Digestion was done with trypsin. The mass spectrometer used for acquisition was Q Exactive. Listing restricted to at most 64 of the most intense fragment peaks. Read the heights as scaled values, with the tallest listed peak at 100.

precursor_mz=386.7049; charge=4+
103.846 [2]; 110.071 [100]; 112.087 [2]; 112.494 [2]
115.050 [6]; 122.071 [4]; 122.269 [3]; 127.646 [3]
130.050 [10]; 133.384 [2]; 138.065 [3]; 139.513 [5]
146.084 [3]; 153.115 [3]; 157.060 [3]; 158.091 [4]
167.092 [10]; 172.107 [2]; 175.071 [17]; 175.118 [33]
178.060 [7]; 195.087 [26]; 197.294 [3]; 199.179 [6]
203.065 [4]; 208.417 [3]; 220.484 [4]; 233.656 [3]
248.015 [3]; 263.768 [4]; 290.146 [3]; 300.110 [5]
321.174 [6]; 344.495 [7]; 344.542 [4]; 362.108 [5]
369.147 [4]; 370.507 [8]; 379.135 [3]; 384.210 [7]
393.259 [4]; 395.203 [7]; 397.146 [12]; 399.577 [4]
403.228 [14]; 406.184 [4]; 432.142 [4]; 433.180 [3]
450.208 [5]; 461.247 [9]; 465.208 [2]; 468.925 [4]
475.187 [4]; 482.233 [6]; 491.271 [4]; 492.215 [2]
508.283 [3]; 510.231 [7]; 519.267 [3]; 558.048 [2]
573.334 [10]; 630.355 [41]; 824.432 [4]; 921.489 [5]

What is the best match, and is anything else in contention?
DSGHLIPGHGGILDR (prob. 0.99)

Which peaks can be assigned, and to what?
110.071 → Imm-H
112.087 → Imm-R-NH3
115.050 → int(GG)
158.091 → y1-NH3
167.092 → int(GH-CO)
175.071 → a2
175.118 → y1
195.087 → int(GH)
203.065 → b2
290.146 → y2
379.135 → b4-H2O
384.210 → y7++
395.203 → int(SGHL)
397.146 → b4
403.228 → y3
406.184 → int(PGHGG)
461.247 → y9++
482.233 → a5
492.215 → b5-H2O
510.231 → b5
519.267 → int(PGHGGI)
573.334 → y5
630.355 → y6
824.432 → y8
921.489 → y9

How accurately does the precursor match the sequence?
With a calculated m/z of 386.7048, the error comes to +0.1 ppm.

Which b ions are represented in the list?
b2, b4 and b5.

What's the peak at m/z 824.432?
It is y8 at m/z 824.432: the last 8 residues (GHGGILDR), charge 1+.

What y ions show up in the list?
y1, y2, y3, y5, y6, y7, y8 and y9.